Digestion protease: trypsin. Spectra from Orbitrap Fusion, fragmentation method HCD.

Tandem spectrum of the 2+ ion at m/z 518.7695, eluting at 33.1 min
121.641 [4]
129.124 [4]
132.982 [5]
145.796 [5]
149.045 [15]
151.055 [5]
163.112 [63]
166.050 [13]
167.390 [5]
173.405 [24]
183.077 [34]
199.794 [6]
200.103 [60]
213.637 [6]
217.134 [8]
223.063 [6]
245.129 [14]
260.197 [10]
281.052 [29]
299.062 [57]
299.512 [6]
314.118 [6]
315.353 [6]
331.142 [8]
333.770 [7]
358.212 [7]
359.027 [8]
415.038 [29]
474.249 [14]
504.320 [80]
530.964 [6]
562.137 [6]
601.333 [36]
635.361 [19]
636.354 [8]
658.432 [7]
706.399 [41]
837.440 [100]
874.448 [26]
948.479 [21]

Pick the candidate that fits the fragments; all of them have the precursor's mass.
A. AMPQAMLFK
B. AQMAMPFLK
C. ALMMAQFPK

Option B, AQMAMPFLK. Matched b and y ions stand at 0 for A, 7 for B and 0 for C.

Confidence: 99%
What each peak is: b2-NH3 = 183.077 | b2 = 200.103 | internal PF-CO = 217.134 | internal PF = 245.129 | y2 = 260.197 | b3-NH3 = 314.118 | b3 = 331.142 | internal PFL = 358.212 | y4 = 504.320 | y5 = 635.361 | y6 = 706.399 | y7 = 837.440 | y8-NH3 = 948.479